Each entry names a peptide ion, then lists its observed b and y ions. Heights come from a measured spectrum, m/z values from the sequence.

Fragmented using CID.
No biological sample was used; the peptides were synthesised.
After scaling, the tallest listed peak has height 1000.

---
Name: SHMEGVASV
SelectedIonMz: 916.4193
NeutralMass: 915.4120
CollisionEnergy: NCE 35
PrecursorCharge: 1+
m_z: [276.16, 356.14, 432.25, 485.18, 542.20, 561.29, 641.27, 692.33, 712.31, 799.34, 829.39]
relInt: [5, 75, 6, 92, 98, 35, 1000, 150, 818, 895, 18]
ion: ["y3", "b3", "y5", "b4", "b5", "y6", "b6", "y7", "b7", "b8", "y8"]

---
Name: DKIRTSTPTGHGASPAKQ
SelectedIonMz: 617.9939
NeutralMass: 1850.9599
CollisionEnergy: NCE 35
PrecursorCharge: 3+
m_z: [179.11, 222.13, 244.13, 257.16, 275.17, 301.17, 307.68, 346.21, 351.20, 357.21, 398.21, 426.72, 443.26, 450.25, 477.24, 500.77, 525.77, 529.29, 530.29, 597.81, 601.33, 619.81, 626.33, 658.35, 661.84, 670.33, 701.39, 705.36, 748.38, 753.89, 789.41, 795.41, 802.44, 852.43, 853.45, 899.49, 953.48, 1000.54, 1050.53, 1057.56, 1194.62, 1238.61, 1251.64, 1322.68, 1409.71]
relInt: [1, 3, 46, 4, 23, 4, 5, 11, 2, 7, 24, 17, 34, 7, 6, 7, 50, 16, 140, 220, 239, 1, 34, 86, 78, 17, 20, 113, 23, 70, 598, 176, 67, 391, 1000, 2, 9, 13, 7, 33, 12, 1, 3, 7, 10]
ion: ["b3++", "y4++", "b2", "b4++", "y2", "y6++", "b5++", "y3", "b6++", "b3", "y8++", "y9++", "y4", "b8++", "y10++", "b9++", "y11++", "b10++", "y5", "b11++", "y6", "y13++", "b12++", "y7", "b13++", "y14++", "b6", "b14++", "y15++", "b15++", "b16++", "y8", "b7", "y9", "b17++", "b8", "y10", "b9", "y11", "b10", "b11", "y13", "b12", "b13", "b14"]

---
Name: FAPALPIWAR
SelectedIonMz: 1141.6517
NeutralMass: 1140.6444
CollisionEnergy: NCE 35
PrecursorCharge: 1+
m_z: [387.20, 432.24, 500.29, 545.32, 597.34, 642.37, 710.42, 755.46, 826.49, 896.50, 923.55, 967.54, 994.58]
relInt: [94, 157, 253, 22, 240, 957, 132, 365, 65, 345, 1000, 260, 203]
ion: ["b4", "y3", "b5", "y4", "b6", "y5", "b7", "y6", "y7", "b8", "y8", "b9", "y9"]

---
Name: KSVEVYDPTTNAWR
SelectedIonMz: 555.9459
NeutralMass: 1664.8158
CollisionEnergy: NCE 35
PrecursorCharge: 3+
m_z: [158.10, 175.12, 181.10, 216.13, 222.63, 272.16, 273.64, 315.20, 324.17, 353.69, 361.20, 374.69, 411.21, 423.22, 432.24, 444.25, 459.73, 480.73, 510.26, 543.31, 546.28, 562.26, 611.80, 617.80, 647.33, 653.32, 676.32, 706.38, 725.85, 746.36, 748.37, 769.37, 821.40, 845.43, 918.46, 960.45, 1019.50, 1120.55, 1123.52, 1305.63]
relInt: [1, 32, 6, 32, 1, 9, 20, 66, 161, 37, 240, 23, 138, 658, 199, 82, 86, 218, 272, 444, 712, 25, 25, 60, 418, 355, 25, 263, 19, 103, 63, 79, 1000, 122, 11, 25, 86, 9, 2, 1]
ion: ["b3++", "y1", "y2++", "b2", "b4++", "b5++", "y4++", "b3", "y5++", "b6++", "y2", "y6++", "b7++", "y7++", "y3", "b4", "b8++", "y8++", "b9++", "b5", "y4", "y9++", "y10++", "b11++", "y5", "b12++", "y11++", "b6", "y12++", "b13++", "y6", "y13++", "b7", "y7", "b8", "y8", "b9", "b10", "y9", "b12"]

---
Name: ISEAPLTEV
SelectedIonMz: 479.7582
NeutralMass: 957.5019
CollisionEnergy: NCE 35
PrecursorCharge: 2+
m_z: [201.12, 247.13, 330.17, 348.18, 401.20, 461.26, 558.31, 611.34, 629.35, 712.39, 758.39, 841.43, 845.43]
relInt: [124, 39, 11, 184, 143, 1000, 131, 44, 61, 91, 112, 293, 39]
ion: ["b2", "y2", "b3", "y3", "b4", "y4", "y5", "b6", "y6", "b7", "y7", "b8", "y8"]

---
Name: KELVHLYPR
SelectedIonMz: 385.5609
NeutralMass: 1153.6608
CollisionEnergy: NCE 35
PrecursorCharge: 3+
m_z: [175.12, 186.12, 218.12, 258.14, 272.17, 274.66, 304.18, 343.19, 360.72, 371.23, 392.73, 435.24, 442.26, 449.27, 470.30, 490.78, 513.79, 548.32, 607.36, 685.38, 720.44, 784.45, 883.50, 897.53]
relInt: [42, 2, 8, 29, 456, 249, 439, 333, 157, 13, 93, 717, 48, 482, 119, 10, 1000, 884, 182, 57, 15, 10, 2, 1]
ion: ["y1", "b3++", "y3++", "b2", "y2", "y4++", "b5++", "y5++", "b6++", "b3", "y6++", "y3", "b7++", "y7++", "b4", "b8++", "y8++", "y4", "b5", "y5", "b6", "y6", "b7", "y7"]

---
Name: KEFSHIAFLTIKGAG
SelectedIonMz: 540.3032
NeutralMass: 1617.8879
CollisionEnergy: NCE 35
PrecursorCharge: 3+
m_z: [203.11, 204.10, 223.14, 258.14, 315.16, 330.21, 332.19, 371.70, 405.21, 407.22, 439.26, 445.28, 480.75, 495.80, 537.29, 546.32, 564.33, 587.82, 629.30, 644.36, 659.41, 681.38, 708.41, 736.92, 742.39, 745.90, 772.44, 806.48, 813.43, 877.51, 960.49, 990.60, 1073.58, 1174.63, 1287.71]
relInt: [4, 33, 42, 48, 232, 68, 201, 347, 87, 1000, 102, 357, 716, 297, 9, 307, 302, 290, 575, 143, 906, 116, 249, 294, 102, 310, 613, 605, 127, 411, 65, 16, 9, 5, 17]
ion: ["b3++", "y3", "y5++", "b2", "b5++", "y7++", "y4", "b6++", "b3", "b7++", "y9++", "y5", "b8++", "y10++", "b9++", "y6", "y11++", "b10++", "b5", "b11++", "y7", "y13++", "b12++", "b13++", "b6", "y14++", "b14++", "y8", "b7", "y9", "b8", "y10", "b9", "b10", "b11"]